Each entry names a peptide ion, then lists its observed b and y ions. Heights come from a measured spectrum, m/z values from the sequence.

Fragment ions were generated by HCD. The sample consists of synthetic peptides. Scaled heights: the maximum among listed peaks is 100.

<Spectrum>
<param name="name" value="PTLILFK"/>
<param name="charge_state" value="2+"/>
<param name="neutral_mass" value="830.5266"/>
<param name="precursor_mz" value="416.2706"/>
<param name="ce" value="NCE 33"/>
<mass>147.113 199.108 294.181 312.192 407.265 425.276 520.349 538.360 633.433 734.481</mass>
<rel_int>49 27 100 31 59 32 27 6 35 52</rel_int>
<annotation>"y_1" "b_2" "y_2" "b_3" "y_3" "b_4" "y_4" "b_5" "y_5" "y_6"</annotation>
</Spectrum>

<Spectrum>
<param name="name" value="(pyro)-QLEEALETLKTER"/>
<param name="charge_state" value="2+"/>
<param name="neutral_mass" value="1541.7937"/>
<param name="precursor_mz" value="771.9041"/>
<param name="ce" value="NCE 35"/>
<mass>175.119 225.123 304.162 354.166 374.222 405.209 438.743 483.209 495.285 530.803 533.304 554.246 595.325 646.388 659.846 667.330 747.436 876.479 897.420 989.563 1060.600 1189.642 1318.685</mass>
<rel_int>29 35 10 75 7 40 10 85 21 24 44 60 16 30 6 10 76 100 1 70 43 15 2</rel_int>
<annotation>"y_1" "b_2" "y_2" "b_3" "y_6(2+)" "y_3" "y_7(2+)" "b_4" "y_8(2+)" "y_9(2+)" "y_4" "b_5" "y_10(2+)" "y_5" "y_11(2+)" "b_6" "y_6" "y_7" "b_8" "y_8" "y_9" "y_10" "y_11"</annotation>
</Spectrum>

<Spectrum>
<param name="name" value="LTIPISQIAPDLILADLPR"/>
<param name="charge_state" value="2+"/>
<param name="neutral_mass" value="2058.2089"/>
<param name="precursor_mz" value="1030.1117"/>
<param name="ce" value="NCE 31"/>
<mass>175.119 215.139 272.172 328.223 385.256 425.276 500.283 561.830 571.320 684.404 753.451 797.488 866.504 910.572 1025.599 1122.652 1193.689 1306.773 1434.832 1521.864 1634.948 1732.000</mass>
<rel_int>6 10 14 1 50 5 6 2 8 12 2 7 6 25 6 100 79 30 9 28 4 15</rel_int>
<annotation>"y_1" "b_2" "y_2" "b_3" "y_3" "b_4" "y_4" "y_10(2+)" "y_5" "y_6" "b_7" "y_7" "y_16(2+)" "y_8" "y_9" "y_10" "y_11" "y_12" "y_13" "y_14" "y_15" "y_16"</annotation>
</Spectrum>

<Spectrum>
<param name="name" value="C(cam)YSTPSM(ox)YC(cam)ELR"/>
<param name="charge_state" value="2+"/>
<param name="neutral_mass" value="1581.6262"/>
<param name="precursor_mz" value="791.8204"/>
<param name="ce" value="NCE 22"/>
<mass>175.119 288.203 324.101 411.133 417.246 512.181 536.234 577.276 586.757 630.273 740.340 887.375 974.407 1071.460 1172.507 1259.539 1295.438</mass>
<rel_int>5 2 38 18 1 12 13 5 6 2 6 1 4 100 19 42 1</rel_int>
<annotation>"y_1" "y_2" "b_2" "b_3" "y_3" "b_4" "y_8(2+)" "y_4" "y_9(2+)" "y_10(2+)" "y_5" "y_6" "y_7" "y_8" "y_9" "y_10" "b_10"</annotation>
</Spectrum>

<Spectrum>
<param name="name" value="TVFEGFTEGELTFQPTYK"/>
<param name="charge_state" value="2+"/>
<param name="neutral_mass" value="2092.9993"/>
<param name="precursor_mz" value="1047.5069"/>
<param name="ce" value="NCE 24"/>
<mass>147.113 201.123 310.176 348.192 477.234 508.277 534.256 636.335 681.324 782.372 783.404 884.451 947.449 997.535 1097.479 1126.578 1183.599 1210.563 1311.610 1312.642 1413.690 1560.758 1586.737 1617.780 1746.822 1893.891</mass>
<rel_int>5 24 6 14 6 100 6 14 8 8 15 30 24 26 8 6 55 6 5 32 52 18 8 29 11 5</rel_int>
<annotation>"y_1" "b_2" "y_2" "b_3" "b_4" "y_4" "b_5" "y_5" "b_6" "b_7" "y_6" "y_7" "y_16(2+)" "y_8" "b_10" "y_9" "y_10" "b_11" "b_12" "y_11" "y_12" "y_13" "b_14" "y_14" "y_15" "y_16"</annotation>
</Spectrum>

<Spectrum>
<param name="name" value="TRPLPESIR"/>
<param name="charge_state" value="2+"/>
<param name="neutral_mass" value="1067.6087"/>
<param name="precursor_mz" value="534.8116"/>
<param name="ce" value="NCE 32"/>
<mass>175.119 258.156 288.203 301.169 375.235 391.214 406.237 468.293 484.288 504.278 601.330 694.388 714.414 781.420 811.467 894.504</mass>
<rel_int>30 39 2 3 19 3 9 9 5 1 25 16 2 12 100 9</rel_int>
<annotation>"y_1" "b_2" "y_2" "y_5(2+)" "y_3" "b_7(2+)" "y_7(2+)" "b_4" "y_8(2+)" "y_4" "y_5" "b_6" "y_6" "b_7" "y_7" "b_8"</annotation>
</Spectrum>

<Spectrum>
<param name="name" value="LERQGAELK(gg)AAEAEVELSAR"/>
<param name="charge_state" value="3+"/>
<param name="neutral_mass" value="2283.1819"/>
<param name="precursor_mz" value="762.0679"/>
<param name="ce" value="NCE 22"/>
<mass>175.119 246.156 333.188 399.235 446.272 449.243 570.312 575.315 605.831 641.349 655.352 674.383 694.362 705.870 741.389 750.904 784.395 803.426 805.910 855.444 874.463 879.455 897.479 919.966 976.508 1003.505 1020.024 1074.543 1145.580</mass>
<rel_int>8 15 28 7 25 7 76 35 93 99 13 46 20 100 76 10 27 71 54 42 92 12 57 33 20 80 14 78 55</rel_int>
<annotation>"y_1" "y_2" "y_3" "b_3" "y_4" "b_8(2+)" "b_9(2+)" "y_5" "b_10(2+)" "b_11(2+)" "b_6" "y_6" "y_12(2+)" "b_12(2+)" "b_13(2+)" "y_13(2+)" "b_7" "y_7" "b_14(2+)" "b_15(2+)" "y_8" "y_16(2+)" "b_8" "b_16(2+)" "b_17(2+)" "y_9" "b_18(2+)" "y_10" "y_11"</annotation>
</Spectrum>